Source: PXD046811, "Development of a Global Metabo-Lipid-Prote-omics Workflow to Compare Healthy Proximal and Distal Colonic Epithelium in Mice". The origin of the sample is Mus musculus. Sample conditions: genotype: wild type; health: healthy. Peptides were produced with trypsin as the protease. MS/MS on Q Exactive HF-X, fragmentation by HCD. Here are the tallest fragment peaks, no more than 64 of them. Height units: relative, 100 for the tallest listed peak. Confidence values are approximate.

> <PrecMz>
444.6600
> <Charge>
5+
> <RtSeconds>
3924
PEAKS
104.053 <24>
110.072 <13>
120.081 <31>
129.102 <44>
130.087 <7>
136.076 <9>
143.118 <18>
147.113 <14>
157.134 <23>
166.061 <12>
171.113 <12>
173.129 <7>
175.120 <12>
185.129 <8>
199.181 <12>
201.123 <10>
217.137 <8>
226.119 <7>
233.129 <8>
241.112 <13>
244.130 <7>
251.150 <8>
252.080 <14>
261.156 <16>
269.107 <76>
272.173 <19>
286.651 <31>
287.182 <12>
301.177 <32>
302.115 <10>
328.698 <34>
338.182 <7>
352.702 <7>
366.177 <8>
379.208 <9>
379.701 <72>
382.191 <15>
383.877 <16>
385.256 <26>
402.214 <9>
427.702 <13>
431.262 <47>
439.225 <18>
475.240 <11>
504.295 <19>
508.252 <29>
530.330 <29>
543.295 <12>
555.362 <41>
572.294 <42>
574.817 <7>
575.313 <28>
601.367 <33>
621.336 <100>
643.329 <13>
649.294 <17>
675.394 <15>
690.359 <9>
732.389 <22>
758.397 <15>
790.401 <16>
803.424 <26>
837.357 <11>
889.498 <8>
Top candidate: LIKEGETVTEVIHGEPVIKK (prob. 60%)
Neutral mass: 2218.264 Da
Peak labels: 147.113 is y(1); 675.394 is y(12)^2; 129.102 is y(1)-H2O; 130.087 is y(1)-NH3; 199.181 is a(2); 110.072 is immonium H
Likely co-fragmented peptide: KDWLFAPHYR/3 at m/z 444.90, with 175.120 is y(1); 244.130 is b(2); 338.182 is y(2); 475.240 is y(3); 543.295 is b(4); 572.294 is y(4); 643.329 is y(5); 690.359 is b(5); 790.401 is y(6)